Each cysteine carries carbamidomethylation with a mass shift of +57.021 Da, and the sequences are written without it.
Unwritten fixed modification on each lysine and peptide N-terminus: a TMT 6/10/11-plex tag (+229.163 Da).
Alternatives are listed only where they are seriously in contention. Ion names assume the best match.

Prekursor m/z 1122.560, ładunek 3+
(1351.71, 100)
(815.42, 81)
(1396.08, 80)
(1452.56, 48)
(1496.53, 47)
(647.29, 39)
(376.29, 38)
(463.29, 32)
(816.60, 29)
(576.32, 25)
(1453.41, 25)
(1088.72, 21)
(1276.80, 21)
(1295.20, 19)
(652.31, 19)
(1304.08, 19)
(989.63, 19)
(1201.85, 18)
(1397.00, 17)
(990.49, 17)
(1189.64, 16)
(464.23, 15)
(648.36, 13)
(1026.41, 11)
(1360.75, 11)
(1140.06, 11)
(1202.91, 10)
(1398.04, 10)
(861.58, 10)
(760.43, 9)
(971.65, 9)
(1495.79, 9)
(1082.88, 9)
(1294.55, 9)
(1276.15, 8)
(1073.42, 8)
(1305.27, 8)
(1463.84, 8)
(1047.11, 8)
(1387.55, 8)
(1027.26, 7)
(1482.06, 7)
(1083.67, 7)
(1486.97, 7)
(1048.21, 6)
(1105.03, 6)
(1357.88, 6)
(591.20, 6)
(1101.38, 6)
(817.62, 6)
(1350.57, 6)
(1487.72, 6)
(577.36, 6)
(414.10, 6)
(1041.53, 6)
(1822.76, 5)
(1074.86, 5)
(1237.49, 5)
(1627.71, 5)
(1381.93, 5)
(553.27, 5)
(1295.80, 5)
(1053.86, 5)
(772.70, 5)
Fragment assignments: 376.29 y1+ +K; 463.29 y2+ +S; 576.32 y3+ +L; 647.29 y4+ +A; 760.43 y5+ +I; 861.58 y6+ +T; 989.63 y7+ +Q; 1088.72 y8+ +V; 1201.85 y9+ +L; 1486.97 y12+ +DGL; 772.70 y13++ +G; 1276.15 y22++; 1357.88 y23++ +Y; 553.27 b2+ +YC; 652.31 b3+ +V; 815.42 b4+ +Y; 1822.76 b13+; 1026.41 b16++ +GDG; 1082.88 b17++ +L; 1304.08 b21++; 1396.08 b23++ +IA; 1452.56 b24++ +L; 1495.79 b25++ +S; 971.65 y7-H2O+; 1294.55 b21-H2O++; 577.36 y3+ isotope; 648.36 y4+ isotope; 816.60 b4+ isotope; 1202.91 y9+ isotope
ID: YCVYPGFCGDQDMGDGLLVQTIALSK
Estimated probability: 99%
Formula: C143[13C]8H235N33[15N]2O45S3; Share of listed intensity explained: 57%; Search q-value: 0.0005; Source protein: Uncharacterized protein (PAPYR_1766, A0ABQ8UR90); Organism: Paratrimastix pyriformis; Order not fixed by the main ion series: Y1-C2, P5-M13, D15-G16

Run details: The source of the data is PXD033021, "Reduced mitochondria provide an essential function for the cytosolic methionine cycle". This sample is of Paratrimastix pyriformis origin. Sample conditions: material: cells; tmt channels: differential centrifugation subcellular fractions (LOPIT). The protease used was trypsin. Fragment spectra were generated by CID and measured on Orbitrap Fusion. Fragment masses are of low resolution, good to about 0.5 m/z.